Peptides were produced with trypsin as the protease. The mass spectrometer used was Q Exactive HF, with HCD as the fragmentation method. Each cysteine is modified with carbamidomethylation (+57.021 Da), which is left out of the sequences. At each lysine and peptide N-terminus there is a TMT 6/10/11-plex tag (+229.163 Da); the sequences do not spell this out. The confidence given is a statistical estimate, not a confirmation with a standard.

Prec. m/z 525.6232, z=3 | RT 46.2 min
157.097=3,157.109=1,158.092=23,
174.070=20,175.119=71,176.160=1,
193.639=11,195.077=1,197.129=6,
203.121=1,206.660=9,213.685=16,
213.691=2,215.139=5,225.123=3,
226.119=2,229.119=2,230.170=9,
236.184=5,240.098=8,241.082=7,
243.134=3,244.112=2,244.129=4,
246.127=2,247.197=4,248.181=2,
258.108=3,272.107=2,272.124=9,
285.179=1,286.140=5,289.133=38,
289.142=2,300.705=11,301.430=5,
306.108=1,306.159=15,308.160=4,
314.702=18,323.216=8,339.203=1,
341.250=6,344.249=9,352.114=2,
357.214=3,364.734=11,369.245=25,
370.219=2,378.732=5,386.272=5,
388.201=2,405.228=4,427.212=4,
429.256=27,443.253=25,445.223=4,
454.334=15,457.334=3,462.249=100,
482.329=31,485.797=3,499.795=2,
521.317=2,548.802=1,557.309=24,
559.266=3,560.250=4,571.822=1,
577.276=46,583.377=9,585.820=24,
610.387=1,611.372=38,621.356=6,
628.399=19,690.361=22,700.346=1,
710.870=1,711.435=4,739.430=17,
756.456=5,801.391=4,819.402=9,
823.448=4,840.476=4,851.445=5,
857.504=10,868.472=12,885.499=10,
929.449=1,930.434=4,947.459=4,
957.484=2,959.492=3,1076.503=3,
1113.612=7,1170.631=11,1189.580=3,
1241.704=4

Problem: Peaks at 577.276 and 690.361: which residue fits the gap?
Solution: The gap amounts to 113.085; the matching residue is leucine or isoleucine (L/I) at residue mass 113.084.

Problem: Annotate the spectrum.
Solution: 157.097 [internal GV] | 157.109 [y1-H2O] | 158.092 [y1-NH3] | 175.119 [y1] | 193.639 [b1++] | 215.139 [internal LE-CO] | 225.123 [internal LE-H2O] | 229.119 [internal ID] | 230.170 [intact tag] | 240.098 [internal EQ-H2O] | 243.134 [internal LE] | 258.108 [internal EQ] | 272.124 [internal DGV] | 286.140 [internal IDG] | 289.133 [y2-NH3] | 289.142 [y5++] | 306.159 [y2] | 314.702 [b3++] | 370.219 [b4-NH3++] | 378.732 [b4++] | 386.272 [b1] | 388.201 [y3-NH3] | 405.228 [y3] | 443.253 [b5++] | 445.223 [y4-NH3] | 462.249 [y4] | 482.329 [b2-NH3] | 499.795 [b6++] | 557.309 [b7++] | 559.266 [y5-H2O] | 560.250 [y5-NH3] | 577.276 [y5] | 585.820 [b8++] | 610.387 [b3-H2O] | 611.372 [b3-NH3] | 628.399 [b3] | 690.361 [y6] | 739.430 [b4-NH3] | 756.456 [b4] | 801.391 [y7-H2O] | 819.402 [y7] | 857.504 [a5] | 868.472 [b5-NH3] | 885.499 [b5] | 929.449 [y8-H2O] | 930.434 [y8-NH3] | 947.459 [y8] | 1076.503 [y9] | 1113.612 [b7] | 1170.631 [b8] | 1189.580 [y10]

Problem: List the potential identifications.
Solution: RLEQEIDGVMR, probability 99%